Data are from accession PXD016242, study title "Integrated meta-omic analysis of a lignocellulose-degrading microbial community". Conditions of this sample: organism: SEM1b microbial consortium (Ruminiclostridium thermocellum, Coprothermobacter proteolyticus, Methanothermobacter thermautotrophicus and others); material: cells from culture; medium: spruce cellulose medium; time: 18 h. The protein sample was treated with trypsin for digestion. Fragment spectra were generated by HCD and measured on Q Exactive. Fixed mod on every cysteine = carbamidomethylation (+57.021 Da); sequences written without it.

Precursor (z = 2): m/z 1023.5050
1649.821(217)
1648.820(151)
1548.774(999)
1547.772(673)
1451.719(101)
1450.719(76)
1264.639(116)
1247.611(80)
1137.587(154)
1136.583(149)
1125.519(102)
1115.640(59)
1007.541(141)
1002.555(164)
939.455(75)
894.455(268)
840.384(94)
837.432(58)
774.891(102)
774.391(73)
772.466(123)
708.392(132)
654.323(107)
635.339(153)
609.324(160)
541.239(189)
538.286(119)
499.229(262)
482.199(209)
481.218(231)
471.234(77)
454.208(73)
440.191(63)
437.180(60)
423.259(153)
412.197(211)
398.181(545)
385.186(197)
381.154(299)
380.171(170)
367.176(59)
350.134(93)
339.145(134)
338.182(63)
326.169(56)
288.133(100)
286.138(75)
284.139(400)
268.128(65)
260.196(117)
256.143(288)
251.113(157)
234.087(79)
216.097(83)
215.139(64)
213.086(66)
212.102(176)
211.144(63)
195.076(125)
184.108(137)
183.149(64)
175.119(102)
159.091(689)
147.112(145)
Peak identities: 147.112 y1 | 159.091 W immonium | 184.108 a2 | 195.076 b2-NH3 | 212.102 b2 | 256.143 internal PW-CO | 260.196 y2 | 268.128 internal GEV-H2O | 284.139 internal PW | 286.138 internal GEV | 288.133 internal WT | 350.134 internal ADY | 367.176 internal PWT-H2O | 380.171 b3-H2O | 381.154 b3-NH3 | 385.186 internal PWT | 398.181 b3 | 412.197 internal PWQ | 423.259 y3 | 471.234 a4 | 481.218 b4-H2O | 482.199 b4-NH3 | 499.229 b4 | 538.286 y4 | 541.239 internal PWQE | 609.324 y5 | 654.323 internal PWQEL | 708.392 y6 | 774.391 y13++ | 774.891 y13++ isotope | 837.432 y7 | 894.455 y8 | 1007.541 y9 | 1136.583 y10 | 1137.587 y10 isotope | 1247.611 y11-NH3 | 1264.639 y11 | 1450.719 y12 | 1451.719 y12 isotope | 1547.772 y13 | 1548.774 y13 isotope | 1648.820 y14 | 1649.821 y14 isotope
Rank 1: NPWTPWQELGEVADYLK, almost certain, 99%
Modified residues: none
Precursor mass error: +2.9 ppm
Share of listed intensity explained: 82%
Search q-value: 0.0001
Protein: TldD protein (tldD, B5Y9Y2)
Protein positions: 109-125
Taxon: Coprothermobacter proteolyticus